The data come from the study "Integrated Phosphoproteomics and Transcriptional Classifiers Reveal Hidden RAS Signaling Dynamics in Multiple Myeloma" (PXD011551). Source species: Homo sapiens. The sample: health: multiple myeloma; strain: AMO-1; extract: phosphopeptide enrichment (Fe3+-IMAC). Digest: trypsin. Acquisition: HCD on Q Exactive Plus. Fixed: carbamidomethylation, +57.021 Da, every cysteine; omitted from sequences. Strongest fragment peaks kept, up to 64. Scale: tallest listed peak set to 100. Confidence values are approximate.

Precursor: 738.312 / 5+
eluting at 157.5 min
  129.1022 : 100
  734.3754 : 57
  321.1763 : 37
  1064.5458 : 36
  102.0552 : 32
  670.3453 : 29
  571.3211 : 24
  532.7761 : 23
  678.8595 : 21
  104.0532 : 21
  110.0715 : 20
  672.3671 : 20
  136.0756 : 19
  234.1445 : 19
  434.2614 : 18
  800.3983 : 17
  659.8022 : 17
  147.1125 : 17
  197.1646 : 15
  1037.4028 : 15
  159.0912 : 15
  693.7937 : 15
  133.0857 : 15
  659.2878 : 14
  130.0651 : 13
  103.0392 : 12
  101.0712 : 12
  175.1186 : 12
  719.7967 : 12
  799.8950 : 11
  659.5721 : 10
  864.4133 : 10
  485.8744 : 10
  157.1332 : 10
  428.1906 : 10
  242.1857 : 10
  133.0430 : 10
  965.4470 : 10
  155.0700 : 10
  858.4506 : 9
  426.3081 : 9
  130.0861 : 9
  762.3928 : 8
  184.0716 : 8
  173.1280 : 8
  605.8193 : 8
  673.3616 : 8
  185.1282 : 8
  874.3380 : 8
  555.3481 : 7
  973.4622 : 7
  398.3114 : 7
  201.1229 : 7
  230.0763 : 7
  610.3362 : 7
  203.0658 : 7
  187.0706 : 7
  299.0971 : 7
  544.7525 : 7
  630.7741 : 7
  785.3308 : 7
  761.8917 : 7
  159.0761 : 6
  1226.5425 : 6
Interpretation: KIALESEGRPEEQMESDNCS[Phospho]GGDDDWTHLSSK
Estimated confidence: 0.95
Formula: C146H228N43O63PS2
Protein: Sequestosome-1 (SQSTM1, Q13501)
Organism: Homo sapiens
Measured neutral mass: 3686.524 Da
Residues the ladder does not order: K1-I2, A3-L4, S6-E11, S16-D17, N18-S20, G22-D23
Peak annotations:
* 101.0712 = imm(Q)
* 102.0552 = imm(E)
* 104.0532 = imm(M)
* 110.0715 = imm(H)
* 129.1022 = y(1)-H2O
* 130.0861 = y(1)-NH3
* 133.0430 = imm(C(cam))
* 147.1125 = y(1)
* 157.1332 = internal-IA-CO
* 159.0761 = internal-EG-CO
* 159.0912 = imm(W)
* 173.1280 = internal-LS-CO
* 185.1282 = internal-IA
* 187.0706 = internal-EG
* 201.1229 = internal-LS
* 203.0658 = internal-SD
* 230.0763 = internal-DN
* 234.1445 = y(2)
* 242.1857 = b(2)
* 321.1763 = y(3)
* 398.3114 = a(4)
* 426.3081 = b(4)
* 434.2614 = y(4)
* 544.7525 = y(9)(2+)
* 555.3481 = b(5)
* 571.3211 = y(5)
* 605.8193 = b(11)(2+)
* 630.7741 = y(11)(2+)
* 659.2878 = y(12)(2+)
* 670.3453 = b(12)(2+)
* 672.3671 = y(6)
* 693.7937 = y(13)-H3PO4(2+)
* 734.3754 = b(13)(2+)
* 799.8950 = b(14)(2+)
* 800.3983 = b(14)(2+) M+1
* 858.4506 = y(7)
* 864.4133 = b(15)(2+)
* 965.4470 = b(17)(2+)
* 973.4622 = y(8)